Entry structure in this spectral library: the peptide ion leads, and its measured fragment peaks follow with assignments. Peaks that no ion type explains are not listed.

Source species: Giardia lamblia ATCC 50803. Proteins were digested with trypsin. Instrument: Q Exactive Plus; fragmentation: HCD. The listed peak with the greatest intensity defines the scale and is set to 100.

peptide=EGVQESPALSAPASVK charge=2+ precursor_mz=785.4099
940.547; 100% [y10]
1027.578; 53% [y11]
501.303; 50% [y5]
1156.620; 31% [y12]
659.375; 26% [y7]
258.108; 25% [QE internal]
129.102; 24% [y1-H2O]
187.071; 22% [b2]
396.188; 18% [b4-H2O]
268.130; 16% [b3-H2O]
572.343; 16% [y6]
286.138; 15% [b3]
1284.690; 15% [y13]
525.230; 14% [b5-H2O]
240.134; 14% [APA internal]
228.134; 13% [VQ internal]
633.842; 13% [y13-H2O 2+]
345.141; 12% [QES internal]
147.113; 12% [y1]
414.199; 12% [b4]
772.458; 11% [y8]
612.257; 10% [b6-H2O]
327.130; 9% [QES-H2O internal]
130.086; 8% [y1-NH3]
843.494; 7% [y9]
470.778; 7% [y10 2+]
1138.607; 6% [y12-H2O]
630.276; 6% [b6]
1267.663; 6% [y13-NH3]
169.098; 6% [PA internal]
258.144; 6% [a3]
333.211; 6% [y3]
240.098; 6% [QE-H2O internal]
543.242; 6% [b5]
230.113; 6% [QE-CO internal]
256.129; 5% [SPA internal]
246.181; 5% [y2]
201.123; 5% [LS internal]
How sure: almost certain, 99%

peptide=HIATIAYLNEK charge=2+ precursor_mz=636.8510
223.155; 100% [a2]
110.072; 63% [imm H]
251.150; 56% [b2]
1022.552; 43% [y9]
390.198; 13% [y3]
129.102; 12% [y1-H2O]
737.384; 11% [y6]
503.281; 10% [y4]
147.113; 10% [y1]
1135.634; 9% [y10]
666.346; 9% [y5]
136.076; 8% [imm Y]
607.358; 8% [b6]
770.420; 7% [b7]
951.511; 7% [y8]
276.155; 6% [y2]
130.086; 5% [y1-NH3]
373.173; 5% [y3-NH3]
258.145; 5% [y2-H2O]
322.187; 5% [b3]
244.093; 5% [NE internal]
357.213; 4% [ATIA internal]
627.846; 4% [p-H2O 2+]
405.224; 4% [b4-H2O]
518.311; 4% [b5-H2O]
423.234; 4% [b4]
850.462; 3% [y7]
286.175; 3% [IAT internal]
883.498; 3% [b8]
1004.546; 3% [y9-H2O]
268.165; 3% [IAT-H2O internal]
228.134; 2% [LN internal]
102.055; 2% [imm E]
486.255; 2% [y4-NH3]
752.406; 2% [b7-H2O]
536.318; 2% [b5]
215.139; 2% [TI internal]
348.190; 2% [IAY internal]
742.427; 2% [a7]
187.144; 2% [TI-CO internal]
How sure: almost certain, 99%

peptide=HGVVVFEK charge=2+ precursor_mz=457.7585
110.072; 100% [imm H]
147.113; 63% [y1]
129.102; 56% [y1-H2O]
120.081; 39% [imm F]
72.081; 38% [imm V]
84.081; 38% [imm K-NH3]
130.086; 32% [y1-NH3]
102.056; 32% [imm E]
492.293; 30% [b5]
195.088; 26% [b2]
157.097; 26% [GV internal]
258.145; 21% [y2-H2O]
777.449; 19% [y7]
393.225; 18% [b4]
639.361; 16% [b6]
294.155; 15% [b3]
423.223; 14% [y3]
84.045; 13% [imm E-H2O]
276.155; 12% [y2]
256.166; 9% [GVV internal]
768.400; 6% [b7]
621.355; 6% [y5]
355.234; 6% [GVVV internal]
464.298; 6% [a5]
167.093; 5% [a2]
448.752; 5% [p-H2O 2+]
720.430; 5% [y6]
522.292; 5% [y4]
611.367; 5% [a6]
101.108; 5% [imm K]
How sure: almost certain, 99%